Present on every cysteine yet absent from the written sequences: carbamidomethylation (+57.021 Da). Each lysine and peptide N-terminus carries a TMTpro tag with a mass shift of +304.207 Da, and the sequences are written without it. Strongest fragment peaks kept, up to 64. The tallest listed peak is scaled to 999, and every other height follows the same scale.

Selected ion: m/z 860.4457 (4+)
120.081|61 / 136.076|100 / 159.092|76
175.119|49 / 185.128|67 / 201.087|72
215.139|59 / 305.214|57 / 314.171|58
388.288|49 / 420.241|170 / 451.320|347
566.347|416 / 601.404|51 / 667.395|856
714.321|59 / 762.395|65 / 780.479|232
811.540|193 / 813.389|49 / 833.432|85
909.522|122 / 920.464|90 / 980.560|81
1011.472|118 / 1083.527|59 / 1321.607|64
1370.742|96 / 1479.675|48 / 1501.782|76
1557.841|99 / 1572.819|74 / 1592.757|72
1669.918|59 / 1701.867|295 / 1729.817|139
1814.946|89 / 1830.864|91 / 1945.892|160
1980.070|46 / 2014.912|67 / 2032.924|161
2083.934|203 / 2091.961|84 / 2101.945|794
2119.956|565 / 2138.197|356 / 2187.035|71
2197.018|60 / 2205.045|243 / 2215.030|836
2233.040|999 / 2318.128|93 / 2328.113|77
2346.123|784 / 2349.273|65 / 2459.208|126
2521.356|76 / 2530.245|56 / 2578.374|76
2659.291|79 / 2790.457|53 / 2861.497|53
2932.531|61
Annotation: y1 (451.320); y2 (566.347); y3 (667.395); y4 (780.479); y5 (909.522); y6 (980.560); b1 (420.241); b7 (1011.472); b9 (1321.607); b11 (1479.675); b12 (1592.757); b13 (1729.817); b14 (1830.864); b15 (1945.892); b16 (2032.924); b17 (2119.956); b18 (2233.040); b19 (2346.123); b20 (2459.208); b21 (2530.245); b22 (2659.291); b5-H2O (762.395); b6-H2O (833.432); b16-H2O (2014.912); b17-H2O (2101.945); b18-H2O (2215.030); b19-H2O (2328.113); a17 (2091.961); a18 (2205.045); a19 (2318.128); internal-LA (185.128); internal-AE (201.087); internal-TI (215.139); internal-LAE (314.171); Imm-F (120.081); Imm-Y (136.076); intact tag (305.214)
Candidate peptides:
1. N(+0.98)GTTTACYFGTIHTDSSLILAEITDK (99%)
Mods: deamidation on N1; Precursor error: +0.4 ppm; Protein match: Guanine deaminase (Gda, Q9WTT6); Protein positions: 134-159; Observed mass: 3437.754 Da

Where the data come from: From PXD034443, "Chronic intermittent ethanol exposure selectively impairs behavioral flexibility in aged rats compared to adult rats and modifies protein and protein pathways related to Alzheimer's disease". Organism: Rattus norvegicus. The sample was digested using trypsin. Data acquired on Q Exactive HF.